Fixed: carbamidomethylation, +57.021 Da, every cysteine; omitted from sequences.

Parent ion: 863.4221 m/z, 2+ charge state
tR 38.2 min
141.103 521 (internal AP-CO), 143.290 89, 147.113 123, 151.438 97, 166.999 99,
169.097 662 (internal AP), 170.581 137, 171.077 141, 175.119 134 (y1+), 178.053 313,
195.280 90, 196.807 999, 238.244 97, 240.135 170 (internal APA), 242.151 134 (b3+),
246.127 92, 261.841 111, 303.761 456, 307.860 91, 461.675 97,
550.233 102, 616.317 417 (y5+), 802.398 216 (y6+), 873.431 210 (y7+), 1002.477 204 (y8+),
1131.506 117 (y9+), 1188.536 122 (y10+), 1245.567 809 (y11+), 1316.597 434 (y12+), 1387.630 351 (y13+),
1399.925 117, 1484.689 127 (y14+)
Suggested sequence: LGAPAAGGEEAWGQQQR (very high)
Modifications: none
Molecular formula: C73H112N24O25
Calculated mass: 1724.8230 Da
Error: +3.8 ppm
Backbone bonds with an ion: 11 of 16
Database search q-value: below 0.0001
From protein: HEXIM P-TEFb complex subunit 1 (HEXIM1, F7DSW2)
Location: 130-146
Protein's organism: Equus caballus

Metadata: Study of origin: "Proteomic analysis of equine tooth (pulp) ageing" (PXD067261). Species: Equus caballus. Sample details: material: dental pulp of cheek tooth; extract: guanidine hydrochloride extract. Proteolysis was carried out with trypsin. Instrument | Q Exactive HF.